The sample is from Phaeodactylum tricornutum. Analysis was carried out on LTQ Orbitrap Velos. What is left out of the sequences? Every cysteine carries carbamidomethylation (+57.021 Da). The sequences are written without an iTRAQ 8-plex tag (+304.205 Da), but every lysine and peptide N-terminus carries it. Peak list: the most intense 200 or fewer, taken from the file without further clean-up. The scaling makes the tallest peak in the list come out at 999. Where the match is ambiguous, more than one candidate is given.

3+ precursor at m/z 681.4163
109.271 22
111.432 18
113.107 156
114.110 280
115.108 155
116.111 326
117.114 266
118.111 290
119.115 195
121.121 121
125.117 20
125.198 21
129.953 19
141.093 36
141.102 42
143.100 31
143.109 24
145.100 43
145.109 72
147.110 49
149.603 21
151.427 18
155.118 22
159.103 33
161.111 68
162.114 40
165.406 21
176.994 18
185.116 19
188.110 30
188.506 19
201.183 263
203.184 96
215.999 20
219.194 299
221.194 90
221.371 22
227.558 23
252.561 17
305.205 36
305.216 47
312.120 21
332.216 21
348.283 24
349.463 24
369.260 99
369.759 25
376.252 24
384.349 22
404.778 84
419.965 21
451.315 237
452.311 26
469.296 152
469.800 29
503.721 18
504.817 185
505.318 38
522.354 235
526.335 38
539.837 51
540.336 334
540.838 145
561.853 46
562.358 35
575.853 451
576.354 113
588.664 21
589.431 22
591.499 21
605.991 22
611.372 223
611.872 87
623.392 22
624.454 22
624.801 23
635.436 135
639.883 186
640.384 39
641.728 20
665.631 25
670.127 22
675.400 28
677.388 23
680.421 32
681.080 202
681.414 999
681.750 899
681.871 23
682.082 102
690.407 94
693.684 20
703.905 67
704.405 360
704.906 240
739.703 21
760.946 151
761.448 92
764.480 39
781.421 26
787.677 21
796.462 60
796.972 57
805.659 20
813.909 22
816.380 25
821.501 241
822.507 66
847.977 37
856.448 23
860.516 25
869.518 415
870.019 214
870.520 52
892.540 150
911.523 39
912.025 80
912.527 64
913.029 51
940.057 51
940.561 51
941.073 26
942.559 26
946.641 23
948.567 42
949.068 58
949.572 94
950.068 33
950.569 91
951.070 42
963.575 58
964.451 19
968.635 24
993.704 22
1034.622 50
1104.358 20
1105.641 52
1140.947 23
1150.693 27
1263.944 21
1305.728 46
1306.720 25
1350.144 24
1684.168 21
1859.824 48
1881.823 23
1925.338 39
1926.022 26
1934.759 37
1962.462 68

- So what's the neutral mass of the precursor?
  The calculation (m/z − 1.00728) × 3 returns 2041.227 Da.

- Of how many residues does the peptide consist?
  It has 12 residues.

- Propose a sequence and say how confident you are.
  KAEAAAAGELAK
Chance of being right: 0.99

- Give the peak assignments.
  113.107 (reporter), 114.110 (reporter), 115.108 (reporter), 116.111 (reporter), 117.114 (reporter), 118.111 (reporter), 119.115 (reporter), 121.121 (reporter), 305.216 (whole tag), 369.260 (b1 2+), 369.759 (b1 2+ M+1), 404.778 (b2 2+), 451.315 (y1), 452.311 (y1 M+1), 469.296 (b3 2+), 469.800 (b3 2+ M+1), 504.817 (b4 2+), 505.318 (b4 2+ M+1), 522.354 (y2), 540.336 (b5 2+), 540.838 (b5 2+ M+1), 575.853 (b6 2+), 576.354 (b6 2+ M+1), 611.372 (b7 2+), 611.872 (b7 2+ M+1), 635.436 (y3), 639.883 (b8 2+), 640.384 (b8 2+ M+1), 681.414 (precursor 3+), 681.750 (precursor 3+ M+1), 682.082 (precursor 3+ M+2), 704.405 (b9 2+), 704.906 (b9 2+ M+1), 760.946 (b10 2+), 761.448 (b10 2+ M+1), 764.480 (y4), 796.462 (b11 2+), 796.972 (b11 2+ M+1), 821.501 (y5), 822.507 (y5 M+1), 892.540 (y6), 963.575 (y7), 1105.641 (y9), 1150.693 (b6), 1305.728 (y11), 1306.720 (y11 M+1)

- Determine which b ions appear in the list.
  b1, b2, b3, b4, b5, b6, b7, b8, b9, b10 and b11.

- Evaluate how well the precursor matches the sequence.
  -1.4 ppm, based on a calculated m/z of 681.4173.

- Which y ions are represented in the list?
  y1, y2, y3, y4, y5, y6, y7, y9 and y11.

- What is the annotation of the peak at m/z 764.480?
  m/z 764.480, ion y4, the last 4 residues (ELAK), charge 1+.